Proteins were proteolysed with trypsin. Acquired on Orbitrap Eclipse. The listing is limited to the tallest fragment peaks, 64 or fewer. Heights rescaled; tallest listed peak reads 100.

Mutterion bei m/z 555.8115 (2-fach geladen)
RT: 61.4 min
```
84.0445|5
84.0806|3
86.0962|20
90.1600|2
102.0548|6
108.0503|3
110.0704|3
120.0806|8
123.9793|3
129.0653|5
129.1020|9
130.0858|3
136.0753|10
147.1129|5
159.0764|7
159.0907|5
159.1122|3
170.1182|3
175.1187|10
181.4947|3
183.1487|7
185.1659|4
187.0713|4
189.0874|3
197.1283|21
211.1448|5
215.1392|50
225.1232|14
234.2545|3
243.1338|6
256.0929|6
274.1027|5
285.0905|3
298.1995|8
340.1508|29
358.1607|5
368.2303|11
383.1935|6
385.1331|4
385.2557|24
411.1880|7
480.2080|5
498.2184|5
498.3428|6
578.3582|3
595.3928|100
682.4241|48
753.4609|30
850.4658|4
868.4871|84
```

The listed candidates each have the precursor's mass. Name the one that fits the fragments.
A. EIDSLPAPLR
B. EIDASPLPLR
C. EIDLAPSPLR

Candidate B: EIDASPLPLR.

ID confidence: almost certain, 99%
Peaks accounted for:
m/z 595.3928: y5
m/z 868.4871: y8
m/z 215.1392: a2
m/z 682.4241: y6
m/z 753.4609: y7
m/z 340.1508: b3-H2O
m/z 385.2557: y3
m/z 86.0962: immonium L/I
m/z 225.1232: b2-H2O
m/z 368.2303: y3-NH3
m/z 175.1187: y1
m/z 298.1995: y5^2
m/z 159.0764: internal AS
m/z 183.1487: internal PL-CO
m/z 411.1880: b4-H2O
m/z 243.1338: b2
m/z 256.0929: internal DAS-H2O
m/z 102.0548: a1
m/z 498.3428: y4
m/z 358.1607: b3
m/z 84.0445: immonium E-H2O
m/z 211.1448: internal PL
m/z 274.1027: internal DAS
m/z 498.2184: b5-H2O
m/z 187.0713: internal DA